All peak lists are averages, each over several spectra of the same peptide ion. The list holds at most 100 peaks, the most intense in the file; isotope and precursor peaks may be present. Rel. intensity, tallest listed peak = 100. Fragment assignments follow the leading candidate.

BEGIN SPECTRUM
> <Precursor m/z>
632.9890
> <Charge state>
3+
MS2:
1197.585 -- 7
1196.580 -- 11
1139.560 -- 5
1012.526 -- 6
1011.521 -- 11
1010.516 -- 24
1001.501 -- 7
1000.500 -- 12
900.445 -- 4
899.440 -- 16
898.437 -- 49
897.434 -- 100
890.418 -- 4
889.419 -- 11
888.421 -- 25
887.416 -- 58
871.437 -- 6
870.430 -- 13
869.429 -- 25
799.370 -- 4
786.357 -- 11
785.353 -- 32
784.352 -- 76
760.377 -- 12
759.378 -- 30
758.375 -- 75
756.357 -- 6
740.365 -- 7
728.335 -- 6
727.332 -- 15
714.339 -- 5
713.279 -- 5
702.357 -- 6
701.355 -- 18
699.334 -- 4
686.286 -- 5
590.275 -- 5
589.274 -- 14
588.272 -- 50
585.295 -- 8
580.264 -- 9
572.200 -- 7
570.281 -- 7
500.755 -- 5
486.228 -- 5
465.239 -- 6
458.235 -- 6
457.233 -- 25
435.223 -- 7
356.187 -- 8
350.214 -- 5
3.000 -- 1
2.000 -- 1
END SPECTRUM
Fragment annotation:
ion	m/z
y3 +TVH	356.187
y4 +T	457.233
y5 +M	588.272
y6 +L	701.355
y7 +G	758.375
y8 +E	887.416
y9 +I	1000.500
y9++	500.755
b3 +VIH	350.214
b4 +D	465.239
b5 +N(+0.98)	580.264
b6 +F	727.332
b7 +G	784.352
b8 +I	897.434
b9 +I	1010.516
b10 +E	1139.560
b10++	570.281
b11 +G	1196.580
y7-H2O	740.365
a6	699.334
a7	756.357
a8	869.429
y4 isotope	458.235
y5 isotope	589.274
y5 2nd isotope	590.275
y6 isotope	702.357
b6 isotope	728.335
y7 isotope	759.378
y7 2nd isotope	760.377
b7 isotope	785.353
b7 2nd isotope	786.357
a8 isotope	870.430
a8 2nd isotope	871.437
y8 isotope	888.421
y8 2nd isotope	889.419
y8 3rd isotope	890.418
b8 isotope	898.437
b8 2nd isotope	899.440
b8 3rd isotope	900.445
y9 isotope	1001.501
b9 isotope	1011.521
b9 2nd isotope	1012.526
b11 isotope	1197.585
Leading candidate: VIHDN(+0.98)FGIIEGLMTTVH
Confidence: 99%
Chemical formula: C85H133N21O26S; Order not shown by the fragments: V1-H3, T15-H17

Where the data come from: This one is from Zea mays. Fragmentation = CID.